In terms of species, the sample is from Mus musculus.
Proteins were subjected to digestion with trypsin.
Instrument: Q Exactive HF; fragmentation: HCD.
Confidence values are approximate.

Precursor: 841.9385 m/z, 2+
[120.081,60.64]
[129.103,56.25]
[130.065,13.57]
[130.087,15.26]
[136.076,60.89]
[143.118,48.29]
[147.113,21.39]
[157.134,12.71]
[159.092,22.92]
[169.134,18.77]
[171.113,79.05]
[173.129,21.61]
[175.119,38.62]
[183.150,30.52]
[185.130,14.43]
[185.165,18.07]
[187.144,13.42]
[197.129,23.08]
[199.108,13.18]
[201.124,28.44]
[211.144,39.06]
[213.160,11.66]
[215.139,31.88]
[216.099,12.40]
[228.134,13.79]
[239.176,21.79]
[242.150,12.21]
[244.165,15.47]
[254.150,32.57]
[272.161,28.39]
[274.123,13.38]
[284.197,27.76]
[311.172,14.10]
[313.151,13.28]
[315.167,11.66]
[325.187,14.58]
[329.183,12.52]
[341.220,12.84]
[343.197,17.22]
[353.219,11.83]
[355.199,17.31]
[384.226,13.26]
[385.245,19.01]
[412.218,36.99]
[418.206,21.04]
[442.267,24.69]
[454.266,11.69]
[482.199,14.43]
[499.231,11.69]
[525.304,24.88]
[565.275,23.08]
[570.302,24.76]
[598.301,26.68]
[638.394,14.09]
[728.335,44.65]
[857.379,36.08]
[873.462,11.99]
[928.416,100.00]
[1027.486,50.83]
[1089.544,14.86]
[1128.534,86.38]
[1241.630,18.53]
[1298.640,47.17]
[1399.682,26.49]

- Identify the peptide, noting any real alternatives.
  1. VALTGLTVAEYFRDQ (confidence 99%)

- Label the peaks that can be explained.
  {"immonium F": 120.081, "immonium Y": 136.076, "a2": 143.118, "internal AL-CO": 157.134, "b2": 171.113, "internal TV-CO": 173.129, "internal AL": 185.130, "internal LT-CO": 187.144, "internal LT-H2O": 197.129, "internal TV": 201.124, "internal LT": 215.139, "internal LTG-H2O": 254.150, "internal LTG": 272.161, "b3": 284.197, "internal ALTG": 343.197, "b4": 385.245, "y3": 418.206, "b5": 442.267, "y4": 565.275, "b7-H2O": 638.394, "y5": 728.335, "y6": 857.379, "y7": 928.416, "y8": 1027.486, "y9": 1128.534, "y11": 1298.640, "y12": 1399.682}

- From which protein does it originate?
  ATP synthase F(1) complex catalytic subunit beta, mitochondrial (Atp5f1b, P56480), residues 282 to 296.

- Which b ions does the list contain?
  b2, b3, b4 and b5.